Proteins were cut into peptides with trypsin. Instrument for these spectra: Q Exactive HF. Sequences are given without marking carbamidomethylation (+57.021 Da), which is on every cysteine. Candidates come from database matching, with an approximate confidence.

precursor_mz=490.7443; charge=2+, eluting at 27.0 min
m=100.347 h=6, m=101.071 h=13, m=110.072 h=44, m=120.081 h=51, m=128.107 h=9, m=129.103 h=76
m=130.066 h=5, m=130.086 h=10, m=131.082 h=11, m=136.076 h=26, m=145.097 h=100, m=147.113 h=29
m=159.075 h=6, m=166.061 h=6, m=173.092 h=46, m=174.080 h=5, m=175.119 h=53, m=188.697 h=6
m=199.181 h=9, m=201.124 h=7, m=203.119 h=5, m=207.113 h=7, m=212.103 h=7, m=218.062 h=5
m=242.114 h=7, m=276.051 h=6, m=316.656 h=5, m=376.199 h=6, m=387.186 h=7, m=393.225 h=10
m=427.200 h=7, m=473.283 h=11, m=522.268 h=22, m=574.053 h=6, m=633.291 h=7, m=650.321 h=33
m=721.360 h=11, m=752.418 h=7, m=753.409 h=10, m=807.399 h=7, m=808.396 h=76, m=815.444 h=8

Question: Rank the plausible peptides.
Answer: TASAQEFAR
Estimated probability: 99%

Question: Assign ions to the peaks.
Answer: 101.071 is imm(Q), 120.081 is imm(F), 131.082 is int(AS-28), 145.097 is a2, 159.075 is int(AS), 173.092 is b2, 175.119 is y1, 242.114 is b3-18, 316.656 is y5-18(2+), 376.199 is y3-17, 393.225 is y3, 522.268 is y4, 633.291 is y5-17, 650.321 is y5, 721.360 is y6, 808.396 is y7

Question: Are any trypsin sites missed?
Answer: None were missed.